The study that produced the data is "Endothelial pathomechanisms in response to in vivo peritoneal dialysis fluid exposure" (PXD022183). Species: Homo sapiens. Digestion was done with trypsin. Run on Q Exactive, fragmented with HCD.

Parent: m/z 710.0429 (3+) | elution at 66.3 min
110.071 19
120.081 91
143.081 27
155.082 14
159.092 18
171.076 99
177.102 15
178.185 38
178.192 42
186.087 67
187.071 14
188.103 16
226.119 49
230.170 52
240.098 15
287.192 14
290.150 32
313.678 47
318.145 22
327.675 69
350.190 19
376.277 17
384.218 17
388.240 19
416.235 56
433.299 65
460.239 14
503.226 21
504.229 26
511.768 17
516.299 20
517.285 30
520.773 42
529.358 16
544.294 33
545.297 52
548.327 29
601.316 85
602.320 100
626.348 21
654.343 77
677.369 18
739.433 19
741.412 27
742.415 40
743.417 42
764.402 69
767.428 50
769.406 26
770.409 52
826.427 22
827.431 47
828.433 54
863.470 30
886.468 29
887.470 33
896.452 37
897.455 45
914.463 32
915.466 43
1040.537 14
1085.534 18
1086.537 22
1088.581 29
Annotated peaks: 654.34 (b4), 764.40 (y5), 327.68 (b4++), 433.30 (y2), 416.24 (b2), 230.17 (intact tag), 767.43 (b5), 520.77 (b7++), 863.47 (y6), 517.29 (b3), 1088.58 (y8), 548.33 (y3), 626.35 (a4), 388.24 (a2), 110.07 (Imm-H), 739.43 (a5), 159.09 (Imm-W), 677.37 (y4), 384.22 (b5++), 511.77 (b7-H2O++), 376.28 (y1), 287.19 (b1), 1040.54 (b7)
Possible peptides:
1) (tmt)-GETHLWSPQVSEDGK(tmt) | 99%
Modifications: a TMT 6/10/11-plex tag on the N-terminus and a TMT 6/10/11-plex tag on K15
Theoretical neutral mass: 2127.1002 Da
Error: +3.1 ppm
Explained intensity: 34%
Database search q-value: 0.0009
Protein's organism: Homo sapiens